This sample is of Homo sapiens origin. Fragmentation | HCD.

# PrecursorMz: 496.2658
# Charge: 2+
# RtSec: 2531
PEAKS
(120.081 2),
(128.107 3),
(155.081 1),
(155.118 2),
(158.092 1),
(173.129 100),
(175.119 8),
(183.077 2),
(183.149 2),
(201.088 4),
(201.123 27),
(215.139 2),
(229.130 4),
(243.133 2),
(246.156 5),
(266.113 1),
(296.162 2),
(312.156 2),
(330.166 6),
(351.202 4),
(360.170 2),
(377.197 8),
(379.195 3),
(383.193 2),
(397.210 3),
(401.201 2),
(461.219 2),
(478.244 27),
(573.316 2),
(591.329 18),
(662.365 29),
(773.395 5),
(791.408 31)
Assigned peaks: {"y1+": 175.119, "y2+": 246.156, "y3+": 377.197, "y4+": 478.244, "y5+": 591.329, "y6+": 662.365, "y7+": 791.408, "b2+": 201.123, "b3+": 330.166, "b4+": 401.201, "y1-NH3+": 158.092, "y2-NH3+": 229.130, "y3-NH3+": 360.170, "y4-NH3+": 461.219, "y5-H2O+": 573.316, "y7-H2O+": 773.395, "b3-H2O+": 312.156, "b4-H2O+": 383.193, "a2+": 173.129, "int(EA-H2O)": 183.077, "int(EA)": 201.088, "int(LT)": 215.139, "int(LE)": 243.133}
Possible peptides: {"SLEALTMAR": "secure, 99%"}
PTMs: none | Backbone bonds with an ion: 7 of 8 | Source protein: Ribokinase (RBKS, Q9H477) | Organism: Homo sapiens | Order taken from the database: S1-L2